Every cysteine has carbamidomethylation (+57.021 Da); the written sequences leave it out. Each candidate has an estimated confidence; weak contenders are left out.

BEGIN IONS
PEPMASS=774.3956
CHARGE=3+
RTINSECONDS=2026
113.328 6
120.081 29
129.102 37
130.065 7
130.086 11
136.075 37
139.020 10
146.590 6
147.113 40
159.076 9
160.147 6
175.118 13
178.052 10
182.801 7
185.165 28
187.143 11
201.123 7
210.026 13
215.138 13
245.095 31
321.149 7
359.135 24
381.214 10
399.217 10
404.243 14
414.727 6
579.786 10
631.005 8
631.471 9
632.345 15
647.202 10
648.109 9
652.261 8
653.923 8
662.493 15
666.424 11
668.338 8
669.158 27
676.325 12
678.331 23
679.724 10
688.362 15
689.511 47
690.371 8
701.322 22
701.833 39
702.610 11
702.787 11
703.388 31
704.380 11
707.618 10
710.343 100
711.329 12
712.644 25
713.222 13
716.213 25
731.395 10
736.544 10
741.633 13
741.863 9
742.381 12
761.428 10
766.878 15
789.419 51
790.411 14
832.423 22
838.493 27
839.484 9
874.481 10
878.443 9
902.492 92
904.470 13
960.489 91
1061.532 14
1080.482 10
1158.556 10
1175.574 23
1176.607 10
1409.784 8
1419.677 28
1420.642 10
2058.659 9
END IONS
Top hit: LTGKEM[Oxidation]ILPM[Oxidation]NTGAEAVESAVK
Probability correct: 0.90
Modifications: oxidation on M6 and oxidation on M10 | Chemical formula: C98H169N25O35S2 | Calculated monoisotopic mass: 2320.1654 Da | Precursor mass error: -0.2 ppm | Bond coverage: 12 of 21 | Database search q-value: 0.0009 | From protein: Ornithine aminotransferase (rocD, P38021) | Location: 97-118 | Species: Bacillus subtilis | Precursor neutral mass: 2320.165 Da
Identified fragments:
* 710.343 = y14++
* 902.492 = b8+
* 960.489 = y10+
* 789.419 = b7+
* 147.113 = y1+
* 701.833 = y14-NH3++
* 129.102 = y1-H2O+
* 245.095 = internal PM[Oxidation]
* 703.388 = y7+
* 1419.677 = y14+
* 838.493 = b8-CH4SO+
* 359.135 = internal PM[Oxidation]N
* 1175.574 = y12+
* 701.322 = b13-NH3++
* 832.423 = y8+
* 766.878 = y15++
* 632.345 = y6+
* 1061.532 = y11+
* 404.243 = y4+
* 215.138 = b2+
* 676.325 = b6+
* 187.143 = a2+
* 130.086 = y1-NH3+
* 579.786 = y12-NH3++
* 1158.556 = y12-NH3+
* 159.076 = internal TG

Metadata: Species of origin: Bacillus subtilis. Sample conditions: strain: NCIB3610. Enzyme: trypsin. Mass spectrometer: Q Exactive.